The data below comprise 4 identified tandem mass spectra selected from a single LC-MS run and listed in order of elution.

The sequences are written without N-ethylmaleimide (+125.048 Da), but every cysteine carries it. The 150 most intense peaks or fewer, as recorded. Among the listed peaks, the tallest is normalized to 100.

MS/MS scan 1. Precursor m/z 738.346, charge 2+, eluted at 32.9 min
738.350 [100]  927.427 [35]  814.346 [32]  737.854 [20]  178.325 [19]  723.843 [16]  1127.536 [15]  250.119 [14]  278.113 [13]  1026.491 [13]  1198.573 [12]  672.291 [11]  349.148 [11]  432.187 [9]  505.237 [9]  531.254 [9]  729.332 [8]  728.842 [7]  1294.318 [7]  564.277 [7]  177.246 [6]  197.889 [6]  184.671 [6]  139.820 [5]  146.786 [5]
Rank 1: NYATVIGHDADSGR (confidence 0.90)
Mods: none | Monoisotopic mass: 1474.6801 Da | Source protein: 60S ribosomal protein L2 (FGENESH: predicted gene_1.22, A0A061BIG9)
Assignments: 738.35 precursor(2+) | 927.43 y9 | 814.35 y8 | 1127.54 y11 | 250.12 a2 | 278.11 b2 | 1026.49 y10 | 1198.57 y12 | 349.15 b3 | 432.19 b4-18 | 505.24 y5 | 531.25 b5-18 | 729.33 precursor-18(2+) | 564.28 y11(2+)

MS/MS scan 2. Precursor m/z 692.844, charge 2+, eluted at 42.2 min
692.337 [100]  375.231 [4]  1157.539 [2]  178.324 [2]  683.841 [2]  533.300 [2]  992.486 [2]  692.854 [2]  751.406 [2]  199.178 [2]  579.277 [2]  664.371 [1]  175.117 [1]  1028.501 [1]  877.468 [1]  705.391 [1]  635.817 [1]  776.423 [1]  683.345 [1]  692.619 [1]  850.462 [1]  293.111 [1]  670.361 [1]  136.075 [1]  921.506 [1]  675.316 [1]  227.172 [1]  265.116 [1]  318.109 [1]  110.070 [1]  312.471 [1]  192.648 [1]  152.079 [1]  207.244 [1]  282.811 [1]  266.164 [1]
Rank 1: EYVDTAATGLSTR selected as M+1 (confidence 0.99)
Mods: none | Monoisotopic mass: 1382.6678 Da
Assignments: 692.34 precursor(2+) | 683.84 precursor-18(2+) isotope | 533.30 y5 | 992.49 y10 | 175.12 y1 | 877.47 y9 | 705.39 y7 | 776.42 y8 | 683.35 precursor-18(2+) | 293.11 b2 | 136.08 imm(Y) | 265.12 a2

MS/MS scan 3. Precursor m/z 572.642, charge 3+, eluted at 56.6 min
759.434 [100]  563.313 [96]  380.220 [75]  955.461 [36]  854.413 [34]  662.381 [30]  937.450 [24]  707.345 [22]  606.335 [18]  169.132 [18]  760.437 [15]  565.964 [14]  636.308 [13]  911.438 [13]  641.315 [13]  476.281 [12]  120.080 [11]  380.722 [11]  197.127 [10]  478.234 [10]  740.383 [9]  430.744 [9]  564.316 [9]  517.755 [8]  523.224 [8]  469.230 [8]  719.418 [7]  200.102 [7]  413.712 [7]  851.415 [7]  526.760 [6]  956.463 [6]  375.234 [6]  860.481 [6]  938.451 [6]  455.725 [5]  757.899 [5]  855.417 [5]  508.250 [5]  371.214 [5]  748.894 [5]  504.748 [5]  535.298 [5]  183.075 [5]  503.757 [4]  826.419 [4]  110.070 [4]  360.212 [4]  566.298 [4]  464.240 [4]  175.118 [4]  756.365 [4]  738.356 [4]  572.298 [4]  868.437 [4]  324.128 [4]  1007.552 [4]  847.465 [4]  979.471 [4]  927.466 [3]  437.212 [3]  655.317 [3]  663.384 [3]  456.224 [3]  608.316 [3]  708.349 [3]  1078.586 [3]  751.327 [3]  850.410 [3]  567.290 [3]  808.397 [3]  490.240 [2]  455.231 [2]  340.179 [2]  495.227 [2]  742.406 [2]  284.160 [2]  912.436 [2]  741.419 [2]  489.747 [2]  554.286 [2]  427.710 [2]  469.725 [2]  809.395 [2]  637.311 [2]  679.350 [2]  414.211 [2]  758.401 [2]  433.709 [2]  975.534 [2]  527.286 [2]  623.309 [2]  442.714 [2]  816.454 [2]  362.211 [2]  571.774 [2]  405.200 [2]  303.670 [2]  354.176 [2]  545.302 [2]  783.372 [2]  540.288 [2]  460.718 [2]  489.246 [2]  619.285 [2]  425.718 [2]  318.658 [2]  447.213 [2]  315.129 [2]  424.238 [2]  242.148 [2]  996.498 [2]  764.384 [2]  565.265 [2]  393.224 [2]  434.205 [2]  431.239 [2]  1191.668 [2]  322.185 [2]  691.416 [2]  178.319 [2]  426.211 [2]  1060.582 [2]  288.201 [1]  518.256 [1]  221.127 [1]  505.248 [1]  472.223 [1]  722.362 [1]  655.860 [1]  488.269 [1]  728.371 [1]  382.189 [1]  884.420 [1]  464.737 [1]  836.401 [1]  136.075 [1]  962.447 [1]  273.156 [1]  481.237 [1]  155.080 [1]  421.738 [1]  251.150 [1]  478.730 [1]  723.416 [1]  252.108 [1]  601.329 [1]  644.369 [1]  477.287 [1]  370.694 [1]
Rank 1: AQDAHLAFTPVSTSLR selected as M+2 (confidence 0.90)
Mods: none | Monoisotopic mass: 1712.8846 Da
Assignments: 759.43 y7 | 563.31 y5 | 380.22 y7(2+) | 955.46 b9 | 854.41 b8 | 662.38 y6 | 937.45 b9-18 | 707.35 b7 | 169.13 int PV-28 | 760.44 y7 isotope | 565.96 precursor-18(3+) | 636.31 b6 | 476.28 y4 | 120.08 imm(F) | 380.72 y7(2+) isotope | 197.13 int PV | 478.23 b9(2+) | 430.74 y8(2+) | 564.32 y5 isotope | 517.76 b10-18(2+) | 523.22 b5 | 469.23 b9-18(2+) | 200.10 b2 | 526.76 b10(2+) | 956.46 b9 isotope | 375.23 y3 | 860.48 y8 | 938.45 b9-18 isotope | 757.90 y14(2+) | 855.42 b8 isotope | 371.21 y7-18(2+) | 748.89 y14-18(2+) | 183.08 b2-17 | 826.42 a8 | 110.07 imm(H) | 566.30 precursor-18(3+) isotope | 175.12 y1 | 324.13 int DAH | 1007.55 y9 | 927.47 a9 | 437.21 int DAHL | 663.38 y6 isotope | 608.32 a6 | 708.35 b7 isotope | 1078.59 y10 | 567.29 b11-18(2+) | 495.23 a5 | 742.41 y7-17 | 284.16 int PVS | 741.42 y7-18 | 427.71 b8(2+) | 469.73 b9-17(2+) | 637.31 b6 isotope | 679.35 a7 | 758.40 y14(2+) isotope | 354.18 b7(2+) | 545.30 y5-18 | 619.29 b6-17 | 318.66 b6(2+) | 315.13 b3 | 393.22 int AHLA | 1191.67 y11 | 322.19 int AHL | 1060.58 y10-18 | 288.20 y2 | 518.26 b10-18(2+) isotope | 655.86 y12-18(2+) | 836.40 b8-18 | 273.16 y5-18(2+) | 421.74 y8-18(2+) | 251.15 int HL | 644.37 y6-18 | 477.29 y4 isotope

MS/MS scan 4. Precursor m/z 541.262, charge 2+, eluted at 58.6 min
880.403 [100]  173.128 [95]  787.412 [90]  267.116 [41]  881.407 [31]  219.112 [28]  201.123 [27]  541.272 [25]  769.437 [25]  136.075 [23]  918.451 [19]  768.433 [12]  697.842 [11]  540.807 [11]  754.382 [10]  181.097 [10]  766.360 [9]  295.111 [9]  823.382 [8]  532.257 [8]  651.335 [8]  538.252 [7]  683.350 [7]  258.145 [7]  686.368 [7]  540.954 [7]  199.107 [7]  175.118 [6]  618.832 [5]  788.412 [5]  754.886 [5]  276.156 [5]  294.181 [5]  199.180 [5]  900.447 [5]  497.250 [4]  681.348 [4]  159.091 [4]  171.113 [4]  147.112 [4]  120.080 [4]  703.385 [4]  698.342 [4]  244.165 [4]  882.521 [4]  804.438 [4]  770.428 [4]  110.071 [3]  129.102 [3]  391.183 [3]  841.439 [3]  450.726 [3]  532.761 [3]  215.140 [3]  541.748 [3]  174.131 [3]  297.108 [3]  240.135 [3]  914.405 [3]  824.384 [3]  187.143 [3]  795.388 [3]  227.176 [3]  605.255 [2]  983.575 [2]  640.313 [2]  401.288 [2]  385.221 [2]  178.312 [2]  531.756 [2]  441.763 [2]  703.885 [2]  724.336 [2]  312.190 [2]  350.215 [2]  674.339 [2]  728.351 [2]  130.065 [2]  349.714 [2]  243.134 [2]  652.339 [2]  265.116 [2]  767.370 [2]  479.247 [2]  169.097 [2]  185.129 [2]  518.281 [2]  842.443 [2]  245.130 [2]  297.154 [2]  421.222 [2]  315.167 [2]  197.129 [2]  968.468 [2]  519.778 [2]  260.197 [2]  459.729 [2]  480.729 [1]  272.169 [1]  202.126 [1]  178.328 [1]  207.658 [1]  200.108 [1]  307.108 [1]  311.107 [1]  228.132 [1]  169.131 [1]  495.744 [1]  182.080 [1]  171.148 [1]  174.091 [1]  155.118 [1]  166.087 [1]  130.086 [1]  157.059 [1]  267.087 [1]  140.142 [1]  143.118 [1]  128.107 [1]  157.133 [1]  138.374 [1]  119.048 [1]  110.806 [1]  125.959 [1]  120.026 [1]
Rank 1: SLGGDLFDEK selected as M+1 (confidence 0.99)
Mods: none | Monoisotopic mass: 1079.5135 Da
Assignments: 880.40 y8 | 173.13 a2 | 881.41 y8 isotope | 201.12 b2 | 766.36 y6 | 823.38 y7 | 532.26 precursor-17(2+) | 651.34 y5 | 538.25 y4 | 258.15 b3 | 276.16 y2 | 497.25 y9(2+) | 147.11 y1 | 120.08 imm(F) | 129.10 y1-18 | 391.18 y3 | 532.76 precursor-17(2+) isotope | 174.13 a2 isotope | 240.14 b3-18 | 824.38 y7 isotope | 531.76 precursor-18(2+) | 652.34 y5 isotope | 297.15 b4-18 | 315.17 b4 | 202.13 b2 isotope | 228.13 int LGG | 130.09 y1-17

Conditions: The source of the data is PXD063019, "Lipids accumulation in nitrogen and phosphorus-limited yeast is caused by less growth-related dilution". The study's record names Yarrowia lipolytica and Rhodotorula toruloides. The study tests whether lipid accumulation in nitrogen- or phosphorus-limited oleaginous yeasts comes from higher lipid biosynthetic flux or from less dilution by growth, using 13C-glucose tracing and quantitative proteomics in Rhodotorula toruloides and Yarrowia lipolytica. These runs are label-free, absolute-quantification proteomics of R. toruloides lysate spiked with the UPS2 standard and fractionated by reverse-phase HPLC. Sample details: strain: IFO0880; material: cells; method: label-free data-dependent acquisition, Orbitrap Fusion Lumos. The enzyme used for digestion was trypsin. Fragmentation type: HCD.